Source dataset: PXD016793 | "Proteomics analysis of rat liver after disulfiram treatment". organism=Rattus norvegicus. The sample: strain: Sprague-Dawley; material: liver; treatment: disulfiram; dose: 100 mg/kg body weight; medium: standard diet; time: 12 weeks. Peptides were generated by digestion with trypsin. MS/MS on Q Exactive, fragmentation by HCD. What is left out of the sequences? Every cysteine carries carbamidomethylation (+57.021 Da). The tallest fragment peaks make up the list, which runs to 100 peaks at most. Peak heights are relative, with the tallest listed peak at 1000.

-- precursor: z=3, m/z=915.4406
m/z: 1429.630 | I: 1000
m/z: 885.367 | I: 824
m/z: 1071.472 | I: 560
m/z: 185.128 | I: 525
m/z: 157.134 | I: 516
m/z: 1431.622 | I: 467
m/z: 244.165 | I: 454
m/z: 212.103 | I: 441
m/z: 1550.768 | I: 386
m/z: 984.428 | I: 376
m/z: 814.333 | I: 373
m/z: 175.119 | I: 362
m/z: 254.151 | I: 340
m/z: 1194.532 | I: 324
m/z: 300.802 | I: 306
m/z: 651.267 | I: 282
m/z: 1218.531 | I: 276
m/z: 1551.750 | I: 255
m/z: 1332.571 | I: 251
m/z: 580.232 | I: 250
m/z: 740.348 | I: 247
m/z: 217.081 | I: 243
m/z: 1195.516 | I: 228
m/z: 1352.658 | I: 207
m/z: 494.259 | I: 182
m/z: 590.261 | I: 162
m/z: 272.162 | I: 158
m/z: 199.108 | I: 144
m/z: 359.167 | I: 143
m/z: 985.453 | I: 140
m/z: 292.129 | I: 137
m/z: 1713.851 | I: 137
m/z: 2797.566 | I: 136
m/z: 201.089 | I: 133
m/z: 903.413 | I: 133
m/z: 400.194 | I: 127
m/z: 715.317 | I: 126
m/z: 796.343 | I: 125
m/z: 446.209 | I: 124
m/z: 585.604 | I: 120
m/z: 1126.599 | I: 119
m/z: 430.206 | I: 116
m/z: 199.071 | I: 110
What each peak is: 244.17 y2; 494.26 y4; 1126.60 y9; 1352.66 y11; 1550.77 y13; 1713.85 y14; 400.19 b4; 740.35 b7; 903.41 b8; 1194.53 b10
Rank 1: ARGDGPWYQYPTPEKEFIDYSPK, probability 90%
Elemental formula: C128H178N30O38 | Bonds covered: 9 of 22 | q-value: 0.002 | Source protein: NADH dehydrogenase [ubiquinone] 1 beta subcomplex subunit 5, mitochondrial (Ndufb5, D4A565) | Species: Rattus norvegicus | Order not shown by the fragments: A1-D4, G5-W7, P11-T12, P13-E14, K15-D19, Y20-S21, P22-K23